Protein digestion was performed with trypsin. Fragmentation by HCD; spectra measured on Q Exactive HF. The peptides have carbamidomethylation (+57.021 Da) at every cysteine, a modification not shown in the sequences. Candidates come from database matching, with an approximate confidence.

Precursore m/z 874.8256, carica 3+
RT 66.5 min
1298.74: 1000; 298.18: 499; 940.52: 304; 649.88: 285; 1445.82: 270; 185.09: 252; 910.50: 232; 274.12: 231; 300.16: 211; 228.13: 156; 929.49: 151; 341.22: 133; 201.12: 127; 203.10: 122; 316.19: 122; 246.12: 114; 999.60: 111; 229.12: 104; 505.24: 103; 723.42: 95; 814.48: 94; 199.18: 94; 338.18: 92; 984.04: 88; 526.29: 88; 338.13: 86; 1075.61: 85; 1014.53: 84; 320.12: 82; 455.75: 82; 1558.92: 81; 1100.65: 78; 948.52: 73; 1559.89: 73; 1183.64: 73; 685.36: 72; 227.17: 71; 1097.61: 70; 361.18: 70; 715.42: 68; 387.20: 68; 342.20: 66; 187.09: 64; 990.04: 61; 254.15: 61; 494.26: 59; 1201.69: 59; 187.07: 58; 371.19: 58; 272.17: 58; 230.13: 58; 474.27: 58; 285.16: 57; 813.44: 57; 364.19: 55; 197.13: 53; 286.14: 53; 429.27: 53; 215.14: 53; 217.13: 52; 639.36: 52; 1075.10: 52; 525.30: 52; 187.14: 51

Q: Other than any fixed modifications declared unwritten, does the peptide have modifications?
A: No, none.

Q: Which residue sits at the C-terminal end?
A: Arginine (R)

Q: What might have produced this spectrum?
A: TTLLNLASSYLFPTTGKVQILGER
Conf.: high
Competing matches: none

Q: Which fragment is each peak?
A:
mz,ion
185.09,b2-H2O
187.07,int. GE
187.14,int. TL-CO
197.13,int. TL-H2O
199.18,int. LL-CO
203.10,b2
215.14,int. TL
227.17,int. LL
228.13,int. LN
298.18,b3-H2O
300.16,int. PTT
316.19,b3
320.12,int. SSY-H2O
338.13,int. SSY
341.22,int. LLN
361.18,y3
364.19,int. SYL
429.27,b4
474.27,y4
525.30,b5-H2O
526.29,b5-NH3
639.36,b6-NH3
649.88,y12++
715.42,y6
723.42,y13++
814.48,b8
948.52,y17++
984.04,y18++
999.60,y9
1075.10,b20++
1097.61,y20++
1100.65,y10
1201.69,y11
1298.74,y12
1445.82,y13
1558.92,y14

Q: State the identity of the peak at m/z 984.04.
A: m/z: 984.04 | Ion: y18++ | Description: the last 18 residues (ASSYLFPTTGKVQILGER), charge 2+